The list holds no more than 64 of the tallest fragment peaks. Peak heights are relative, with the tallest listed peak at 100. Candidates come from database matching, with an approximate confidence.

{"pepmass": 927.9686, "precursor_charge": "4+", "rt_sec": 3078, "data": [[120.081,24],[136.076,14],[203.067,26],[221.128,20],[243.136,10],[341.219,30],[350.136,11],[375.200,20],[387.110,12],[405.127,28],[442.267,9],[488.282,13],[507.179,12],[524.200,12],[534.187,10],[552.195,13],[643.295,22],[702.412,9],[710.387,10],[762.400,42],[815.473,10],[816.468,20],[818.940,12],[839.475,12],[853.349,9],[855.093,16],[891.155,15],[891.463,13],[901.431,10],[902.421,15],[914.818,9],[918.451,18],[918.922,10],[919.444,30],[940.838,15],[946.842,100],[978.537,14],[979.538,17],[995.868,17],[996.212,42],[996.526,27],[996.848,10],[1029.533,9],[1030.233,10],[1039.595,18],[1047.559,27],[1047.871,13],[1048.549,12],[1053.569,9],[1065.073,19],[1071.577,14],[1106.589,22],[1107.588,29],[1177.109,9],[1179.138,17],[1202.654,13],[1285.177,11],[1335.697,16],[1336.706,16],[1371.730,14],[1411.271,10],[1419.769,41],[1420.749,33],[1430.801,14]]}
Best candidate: SDSDFATFPATNVNLHAYTLLDLYISHTLINNK - 99%
Modifications: none
Backbone bonds with an ion: 15 of 32
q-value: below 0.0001
From protein: TonB-dependent receptor plug (Celly_0153, F0RGG3)
Protein positions: 553-585
Identified fragments:
375.200	y3
488.282	y4
702.412	y6
839.475	y7
1039.595	y9
1202.654	y10
1065.073	y18^2
710.387	y18^3
1285.177	y22^2
1335.697	y23^2
1419.769	y25^2
946.842	y25^3
995.868	y26^3
1029.533	y27^3
203.067	b2
405.127	b4
552.195	b5
1411.271	y25-NH3^2
387.110	b4-H2O
534.187	b5-H2O
853.349	b8-H2O
524.200	a5
350.136	SDF internal
120.081	imm F
136.076	imm Y
Likely also present: EFLWDNIPESTLDIGAYPYITPPK/3 at m/z 927.14, with y3 341.219, y4 442.267, y8 978.537, y10 1106.589

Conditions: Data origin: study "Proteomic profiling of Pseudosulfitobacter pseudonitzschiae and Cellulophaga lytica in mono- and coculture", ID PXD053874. Species listed for the study: Cellulophaga lytica and Pseudosulfitobacter pseudonitzschiae. Conditions of this sample: material: cells from agar colonies; medium: RMAR agar (1.2% agar). The digestion used trypsin. The instrument in this experiment was Orbitrap Exploris 480; ions were fragmented by HCD.